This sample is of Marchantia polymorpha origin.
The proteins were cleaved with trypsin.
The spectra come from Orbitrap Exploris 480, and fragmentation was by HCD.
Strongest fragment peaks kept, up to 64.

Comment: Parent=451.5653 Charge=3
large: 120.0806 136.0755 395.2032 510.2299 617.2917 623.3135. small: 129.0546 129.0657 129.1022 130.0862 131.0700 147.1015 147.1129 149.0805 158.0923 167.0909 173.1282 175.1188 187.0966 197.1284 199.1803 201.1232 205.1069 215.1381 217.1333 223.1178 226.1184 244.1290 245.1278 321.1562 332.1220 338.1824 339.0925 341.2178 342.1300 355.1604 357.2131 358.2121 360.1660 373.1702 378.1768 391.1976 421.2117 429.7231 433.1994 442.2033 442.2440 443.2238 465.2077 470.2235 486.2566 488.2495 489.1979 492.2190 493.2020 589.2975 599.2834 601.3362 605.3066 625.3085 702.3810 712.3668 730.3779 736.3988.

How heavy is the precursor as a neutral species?
Taking the proton mass 1.00728 off the m/z and then multiplying by 3 gives 1351.674 Da.

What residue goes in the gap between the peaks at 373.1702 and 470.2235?
Taking the difference yields 97.0533, in agreement with proline (P), residue mass 97.0528.

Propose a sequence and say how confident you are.
KDEPFLIN(+0.98)GYR (confidence 99%)

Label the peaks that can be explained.
120.08 (F immonium) | 136.08 (Y immonium) | 158.09 (y1-17) | 175.12 (y1) | 217.13 (internal PF-28) | 226.12 (b2-18) | 244.13 (b2) | 245.13 (internal PF) | 321.16 (y2-17) | 338.18 (y2) | 342.13 (internal DEP) | 355.16 (b3-18) | 358.21 (internal PFL) | 373.17 (b3) | 378.18 (y3-17) | 395.20 (y3) | 470.22 (b4) | 489.20 (internal DEPF) | 492.22 (y4-18) | 493.20 (y4-17) | 510.23 (y4) | 589.30 (a5) | 599.28 (b5-18) | 617.29 (b5) | 623.31 (y5) | 702.38 (a6) | 712.37 (b6-18) | 730.38 (b6) | 736.40 (y6)

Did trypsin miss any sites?
1, namely after K1.

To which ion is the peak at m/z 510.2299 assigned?
The ion observed at m/z 510.2299 is y4. It represents the last 4 residues (NGYR), charge 1+.